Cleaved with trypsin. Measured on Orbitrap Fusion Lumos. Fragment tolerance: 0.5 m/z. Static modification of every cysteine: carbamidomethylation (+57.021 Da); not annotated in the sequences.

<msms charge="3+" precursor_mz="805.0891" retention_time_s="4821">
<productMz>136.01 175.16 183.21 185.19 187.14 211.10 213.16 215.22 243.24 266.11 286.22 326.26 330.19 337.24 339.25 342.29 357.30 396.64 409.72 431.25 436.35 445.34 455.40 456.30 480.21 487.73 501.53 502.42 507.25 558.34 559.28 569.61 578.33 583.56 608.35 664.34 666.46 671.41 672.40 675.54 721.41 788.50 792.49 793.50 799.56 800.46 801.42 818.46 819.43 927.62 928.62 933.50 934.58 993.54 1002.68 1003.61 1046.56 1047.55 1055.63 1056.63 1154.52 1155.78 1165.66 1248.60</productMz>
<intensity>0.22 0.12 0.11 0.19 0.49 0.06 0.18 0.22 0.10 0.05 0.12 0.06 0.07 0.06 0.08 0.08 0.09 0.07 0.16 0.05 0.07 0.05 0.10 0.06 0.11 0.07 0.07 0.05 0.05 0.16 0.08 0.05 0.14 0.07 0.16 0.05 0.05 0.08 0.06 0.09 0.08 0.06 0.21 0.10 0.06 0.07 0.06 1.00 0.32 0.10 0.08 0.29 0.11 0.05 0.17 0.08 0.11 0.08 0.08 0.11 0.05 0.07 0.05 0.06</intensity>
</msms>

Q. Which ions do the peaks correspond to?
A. y1 (175.16); y4 (480.21); y5 (608.35); y6 (721.41); y7 (818.46); y7²⁺ (409.72); y8 (933.50); y9 (1046.56); y11 (1248.60); b2 (215.22); b3 (286.22); b4 (357.30); b7 (664.34); b8 (792.49); b9²⁺ (445.34); b10 (1002.68); b11 (1165.66); b11²⁺ (583.56); y7-H2O (800.46); y19-H2O²⁺ (1055.63); b4-H2O (339.25); b13-H2O²⁺ (675.54); a2 (187.14); immonium Y (136.01); b8 13C (793.50); y7 13C (819.43); y8 13C (934.58); b10 13C (1003.61); y9 13C (1047.55)

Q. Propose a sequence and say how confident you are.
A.
* TLAAVAHQPLYTTLDPLQSMSR [0.99]

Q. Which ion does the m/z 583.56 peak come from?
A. The identity of the m/z 583.56 peak is b11²⁺: the first 11 residues (TLAAVAHQPLY), charge 2+.

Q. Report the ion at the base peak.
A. The ion y7 accounts for m/z 818.46: the last 7 residues (PLQSMSR), charge 1+.

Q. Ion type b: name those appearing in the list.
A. b2, b3, b4, b7, b8, b9, b10 and b11.

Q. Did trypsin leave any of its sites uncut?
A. Zero.